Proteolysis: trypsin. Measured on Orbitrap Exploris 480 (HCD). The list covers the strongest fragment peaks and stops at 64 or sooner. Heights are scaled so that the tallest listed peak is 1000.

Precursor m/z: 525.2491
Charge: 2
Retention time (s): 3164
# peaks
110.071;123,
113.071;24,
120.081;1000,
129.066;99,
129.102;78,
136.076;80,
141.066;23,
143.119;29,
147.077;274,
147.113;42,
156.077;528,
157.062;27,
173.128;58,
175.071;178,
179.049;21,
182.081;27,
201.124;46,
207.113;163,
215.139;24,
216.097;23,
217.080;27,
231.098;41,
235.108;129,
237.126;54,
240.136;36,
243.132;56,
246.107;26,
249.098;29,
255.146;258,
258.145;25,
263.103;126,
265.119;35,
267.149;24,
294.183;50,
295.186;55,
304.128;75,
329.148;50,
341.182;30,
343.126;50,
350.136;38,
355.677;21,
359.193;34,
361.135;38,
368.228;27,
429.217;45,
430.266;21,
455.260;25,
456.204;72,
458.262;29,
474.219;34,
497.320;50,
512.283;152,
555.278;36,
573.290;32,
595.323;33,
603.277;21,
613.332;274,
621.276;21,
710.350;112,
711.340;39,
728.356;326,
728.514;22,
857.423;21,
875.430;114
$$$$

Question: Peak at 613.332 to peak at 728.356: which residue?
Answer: For a gap of 115.024, the match is aspartate (D), with residue mass 115.027.

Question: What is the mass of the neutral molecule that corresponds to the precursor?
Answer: The m/z less the proton mass (1.00728), all multiplied by 2, is 1048.484 Da.

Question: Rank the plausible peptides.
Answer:
1) SSFDTGSIVH (99%)

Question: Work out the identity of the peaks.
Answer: imm(F) at 120.081 | y1 at 156.077 | y7 at 728.356 | y6 at 613.332 | a2 at 147.077 | y2 at 255.146 | b2 at 175.071 | internal SF-CO at 207.113 | y5 at 512.283 | internal SF at 235.108 | internal FD at 263.103 | imm(H) at 110.071 | y8 at 875.430 | y7-H2O at 710.350 | b3-H2O at 304.128 | internal SI-CO at 173.128 | internal SI at 201.124 | y8-H2O^2+ at 429.217 | internal DTGS at 361.135 | internal SFD at 350.136 | internal GSI-H2O at 240.136 | internal TGSI at 359.193 | y6-H2O at 595.323 | b2-H2O at 157.062 | internal DT at 217.080 | y3 at 368.228 | internal TGS at 246.107 | y4 at 455.260 | internal GSI at 258.145 | y7-H2O^2+ at 355.677 | y8-H2O at 857.423